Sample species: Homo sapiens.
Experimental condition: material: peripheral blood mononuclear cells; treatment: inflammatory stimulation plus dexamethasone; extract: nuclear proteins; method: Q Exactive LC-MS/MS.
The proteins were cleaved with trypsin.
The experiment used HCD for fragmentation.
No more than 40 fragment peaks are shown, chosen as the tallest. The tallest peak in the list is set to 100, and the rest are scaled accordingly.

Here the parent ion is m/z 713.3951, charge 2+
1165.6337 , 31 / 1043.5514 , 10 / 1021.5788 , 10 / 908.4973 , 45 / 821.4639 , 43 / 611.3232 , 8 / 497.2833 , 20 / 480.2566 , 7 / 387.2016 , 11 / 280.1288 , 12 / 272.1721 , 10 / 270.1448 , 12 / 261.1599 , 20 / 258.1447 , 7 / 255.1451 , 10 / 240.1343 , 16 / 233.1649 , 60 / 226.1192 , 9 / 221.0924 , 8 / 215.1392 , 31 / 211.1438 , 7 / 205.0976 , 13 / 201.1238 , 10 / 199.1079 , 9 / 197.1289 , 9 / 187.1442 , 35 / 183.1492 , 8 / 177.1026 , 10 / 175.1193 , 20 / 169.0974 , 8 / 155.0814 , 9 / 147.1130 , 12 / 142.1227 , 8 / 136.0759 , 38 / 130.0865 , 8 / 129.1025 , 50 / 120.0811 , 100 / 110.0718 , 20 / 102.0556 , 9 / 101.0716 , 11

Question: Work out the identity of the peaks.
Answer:
y1 175.1193
y2 272.1721
y4 497.2833
y5 611.3232
y7 821.4639
y8 908.4973
y9 1021.5788
y11 1165.6337
b2 261.1599
y2-NH3 255.1451
y4-NH3 480.2566
b4-H2O 387.2016
a2 233.1649
PL-CO internal 183.1492
SI internal 201.1238
PL internal 211.1438
PQ internal 226.1192
IGS-H2O internal 240.1343
IGS internal 258.1447
Imm-Q 101.0716
Imm-F 120.0811

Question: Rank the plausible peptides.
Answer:
1) FIGSISPLNPQPR - 99%

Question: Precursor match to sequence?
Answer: theoretical_mz=713.3961; error=-1.4 ppm.

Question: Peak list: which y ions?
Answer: y1, y2, y4, y5, y7, y8, y9 and y11.

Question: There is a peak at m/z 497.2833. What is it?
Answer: Ion y4 is the peak at m/z 497.2833: the last 4 residues (PQPR), charge 1+.